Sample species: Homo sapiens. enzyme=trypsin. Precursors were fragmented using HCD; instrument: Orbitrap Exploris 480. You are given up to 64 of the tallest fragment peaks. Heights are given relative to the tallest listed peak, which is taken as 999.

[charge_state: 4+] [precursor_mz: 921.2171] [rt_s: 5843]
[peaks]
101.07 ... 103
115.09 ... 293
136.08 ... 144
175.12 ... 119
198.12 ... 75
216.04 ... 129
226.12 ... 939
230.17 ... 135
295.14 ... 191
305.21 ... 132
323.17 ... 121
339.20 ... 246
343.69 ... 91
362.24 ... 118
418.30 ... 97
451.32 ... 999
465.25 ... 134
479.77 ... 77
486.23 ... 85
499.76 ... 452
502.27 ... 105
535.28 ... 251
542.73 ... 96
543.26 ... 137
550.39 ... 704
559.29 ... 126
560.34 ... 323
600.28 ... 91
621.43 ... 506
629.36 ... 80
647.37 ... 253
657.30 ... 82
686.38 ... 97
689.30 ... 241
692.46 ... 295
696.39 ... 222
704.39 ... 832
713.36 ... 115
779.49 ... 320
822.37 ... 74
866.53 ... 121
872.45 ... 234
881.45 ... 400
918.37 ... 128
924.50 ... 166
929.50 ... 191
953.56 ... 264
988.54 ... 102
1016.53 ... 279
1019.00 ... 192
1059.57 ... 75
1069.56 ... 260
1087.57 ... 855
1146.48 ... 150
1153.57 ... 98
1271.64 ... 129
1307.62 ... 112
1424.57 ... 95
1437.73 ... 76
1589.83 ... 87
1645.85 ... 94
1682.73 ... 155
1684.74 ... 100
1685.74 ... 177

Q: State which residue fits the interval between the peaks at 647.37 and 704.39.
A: The residue mass of glycine (G) is 57.02, which matches the gap of 57.02.

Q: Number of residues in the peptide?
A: It contains 29 residues.

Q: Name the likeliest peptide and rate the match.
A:
* [TMTpro]-GPTSGPQSAPQIYGPPQYNIQY[Phospho]SSSAAVK[TMTpro] | very likely

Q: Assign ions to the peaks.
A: 451.32 [y1]; 226.12 [internal PQ]; 1087.57 [b9]; 704.39 [b5]; 550.39 [y2]; 621.43 [y3]; 560.34 [b3]; 779.49 [y5]; 692.46 [y4]; 1016.53 [b8]; 953.56 [y7]; 1069.56 [b9-H2O]; 647.37 [b4]; 339.20 [internal PQI]; 1019.00 [y15++]; 929.50 [b7]; 136.08 [imm Y]; 305.21 [tag ion]; 216.04 [imm Y(ph)]; 559.29 [internal PQIYG]; 866.53 [y6]; 323.17 [internal PPQ]; 362.24 [b1]; 713.36 [internal PPQYNI]; 1307.62 [y9-NH3]; 502.27 [internal PQIY]; 101.07 [imm Q]; 988.54 [a8]; 686.38 [b5-H2O]; 1645.85 [b14]; 600.28 [internal PPQYN]; 486.23 [internal PPQY]; 629.36 [b4-H2O]; 1437.73 [y10]; 198.12 [internal PQ-CO]; 1059.57 [a9]

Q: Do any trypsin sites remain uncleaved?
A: Missed cleavages: none.

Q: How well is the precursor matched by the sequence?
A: The error is +0.5 ppm, given a calculated m/z of 921.2166.

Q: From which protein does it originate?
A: Erbin (ERBIN, Q96RT1), residues 960 to 988.